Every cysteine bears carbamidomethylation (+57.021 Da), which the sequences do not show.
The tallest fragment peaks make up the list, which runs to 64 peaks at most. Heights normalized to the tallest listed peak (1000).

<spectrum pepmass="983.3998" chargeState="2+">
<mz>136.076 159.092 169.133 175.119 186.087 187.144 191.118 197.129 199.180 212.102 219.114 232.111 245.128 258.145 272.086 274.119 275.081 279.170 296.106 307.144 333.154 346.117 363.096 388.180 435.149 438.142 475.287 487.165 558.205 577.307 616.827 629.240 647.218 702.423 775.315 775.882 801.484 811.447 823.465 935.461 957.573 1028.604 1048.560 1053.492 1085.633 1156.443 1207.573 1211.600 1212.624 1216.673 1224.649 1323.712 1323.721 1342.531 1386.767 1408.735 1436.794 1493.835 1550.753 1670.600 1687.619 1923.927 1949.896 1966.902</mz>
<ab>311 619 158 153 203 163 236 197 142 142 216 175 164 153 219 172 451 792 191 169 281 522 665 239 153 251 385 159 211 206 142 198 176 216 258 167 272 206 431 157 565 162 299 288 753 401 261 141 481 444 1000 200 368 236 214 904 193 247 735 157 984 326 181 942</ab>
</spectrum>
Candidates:
1. SDCYNCLKDWCNAFL 80%
Peak labels:
136.076 Y immonium
159.092 W immonium
279.170 y2
333.154 int NAF
346.117 int CNA
363.096 b3
438.142 int CYN
1053.492 y8
1156.443 b9
1342.531 b10
1670.600 b13-NH3
1687.619 b13

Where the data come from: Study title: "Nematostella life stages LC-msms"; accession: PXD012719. Sample source (organism): Nematostella vectensis. Digest: trypsin. The data come from Q Exactive. Note that fragments of known charge are reported as if singly charged.